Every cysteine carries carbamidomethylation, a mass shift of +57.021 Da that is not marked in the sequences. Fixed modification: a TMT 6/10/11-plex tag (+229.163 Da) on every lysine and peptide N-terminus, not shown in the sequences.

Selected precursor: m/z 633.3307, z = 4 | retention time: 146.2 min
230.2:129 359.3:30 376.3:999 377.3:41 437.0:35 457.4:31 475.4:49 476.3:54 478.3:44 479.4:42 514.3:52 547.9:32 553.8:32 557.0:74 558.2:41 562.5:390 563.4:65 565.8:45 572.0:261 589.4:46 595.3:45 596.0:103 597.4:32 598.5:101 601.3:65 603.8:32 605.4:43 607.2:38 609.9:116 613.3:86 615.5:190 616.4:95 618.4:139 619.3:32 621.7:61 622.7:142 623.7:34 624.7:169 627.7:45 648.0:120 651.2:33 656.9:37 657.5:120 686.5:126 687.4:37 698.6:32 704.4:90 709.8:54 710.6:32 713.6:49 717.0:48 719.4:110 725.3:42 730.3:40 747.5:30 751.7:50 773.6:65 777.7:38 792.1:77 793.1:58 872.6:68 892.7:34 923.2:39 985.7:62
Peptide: INTQWLLTSGTTEANAWK, carrying a calcium ion in place of two protons (+37.947 Da) at an undetermined site
Reliability: 0.90
Peak identities:
359.3 → y1-NH3
376.3 → y1
377.3 → y1 iso1
457.4 → b2
562.5 → y2
563.4 → y2 iso1
615.5 → y3-H2O
622.7 → y9^2
657.5 → y10-H2O^2
686.5 → b4
687.4 → b4 iso1
717.0 → y11^2
747.5 → y4
872.6 → b5

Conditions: The biological material was derived from Mus musculus. Photoactivatable diazirine-alkyne probes derived from human milk oligosaccharides were used to capture, enrich and identify their protein binding partners in live RAW264.7 mouse macrophages. Probe-crosslinked proteins were enriched and quantified by TMT multiplexing, comparing four HMO probes against a control probe and, for the 3'-sialyllactose probe, competition with excess free 3'-sialyllactose. Conditions of this sample: strain: RAW 264.7; material: macrophage cells; extract: streptavidin enrichment of probe-crosslinked proteins. Proteolytic enzyme: trypsin. These are CID spectra. Low-resolution MS/MS; allow 0.5 m/z on fragment masses.